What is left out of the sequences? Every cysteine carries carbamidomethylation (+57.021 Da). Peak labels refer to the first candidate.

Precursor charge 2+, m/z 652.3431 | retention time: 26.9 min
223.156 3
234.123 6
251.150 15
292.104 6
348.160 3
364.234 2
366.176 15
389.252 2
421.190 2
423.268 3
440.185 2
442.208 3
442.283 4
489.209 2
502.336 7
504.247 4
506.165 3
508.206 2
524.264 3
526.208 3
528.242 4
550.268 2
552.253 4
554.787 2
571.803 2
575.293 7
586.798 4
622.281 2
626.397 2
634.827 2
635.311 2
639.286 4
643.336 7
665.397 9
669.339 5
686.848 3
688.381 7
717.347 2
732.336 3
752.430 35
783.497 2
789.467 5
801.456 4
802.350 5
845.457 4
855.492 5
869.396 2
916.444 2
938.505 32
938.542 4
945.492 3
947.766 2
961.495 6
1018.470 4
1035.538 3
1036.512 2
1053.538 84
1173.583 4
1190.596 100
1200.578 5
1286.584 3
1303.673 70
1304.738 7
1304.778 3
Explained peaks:
* 389.25 = y3
* 502.34 = y4
* 665.40 = y5
* 752.43 = y6
* 938.51 = y7
* 1053.54 = y8
* 1190.60 = y9
* 251.15 = b2
* 366.18 = b3
* 552.25 = b4
* 639.29 = b5
* 802.35 = b6
* 1035.54 = y8-H2O
* 1036.51 = y8-NH3
* 1173.58 = y9-NH3
* 586.80 = y9-H2O++
* 348.16 = b3-H2O
* 223.16 = a2
* 524.26 = a4
* 643.34 = precursor-H2O++
* 1303.67 = precursor
* 550.27 = int(WSYL)
Candidates, best first:
* IHDWSYLITR, probability 99%
Molecular formula: C61H90N16O16; Share of listed intensity explained: 74%; Bond coverage: 7 of 9; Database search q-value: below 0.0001; Protein: Cullin-7 (Cul7, Q8VE73); Species: Mus musculus; Precursor neutral mass: 1302.672 Da

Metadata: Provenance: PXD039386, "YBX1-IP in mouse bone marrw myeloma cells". The material is from Mus musculus. Sample details: material: bone marrow myeloma cells; treatment: immunoprecipitation with anti-YBX1 antibody; extract: YBX1 immunoprecipitate, in-gel trypsin digest. Enzymatic digestion was performed using trypsin. Tandem mass spectra were obtained on Q Exactive HF by means of CID fragmentation.